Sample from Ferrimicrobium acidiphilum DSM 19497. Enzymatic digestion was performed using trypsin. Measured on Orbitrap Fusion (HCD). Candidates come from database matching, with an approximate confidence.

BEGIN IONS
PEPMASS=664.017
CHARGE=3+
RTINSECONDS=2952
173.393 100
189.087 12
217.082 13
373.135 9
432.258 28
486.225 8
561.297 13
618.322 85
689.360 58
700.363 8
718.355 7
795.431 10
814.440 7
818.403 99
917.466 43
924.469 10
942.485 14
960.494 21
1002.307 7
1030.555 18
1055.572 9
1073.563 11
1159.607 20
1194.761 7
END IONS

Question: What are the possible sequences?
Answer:
* DTSSITLLELVEAGEGSLR, secure, 99%

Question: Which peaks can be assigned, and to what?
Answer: 189.09 a2; 217.08 b2; 373.14 b4-H2O; 432.26 y4; 486.23 b5-H2O; 561.30 y5; 618.32 y6; 689.36 y7; 700.36 b7-H2O; 718.36 b7; 818.40 y8; 917.47 y9; 942.49 b9-H2O; 960.49 b9; 1030.56 y10; 1055.57 b10-H2O; 1073.56 b10; 1159.61 y11

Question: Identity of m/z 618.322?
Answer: m/z 618.322 corresponds to y6, i.e. the last 6 residues (GEGSLR), charge 1+.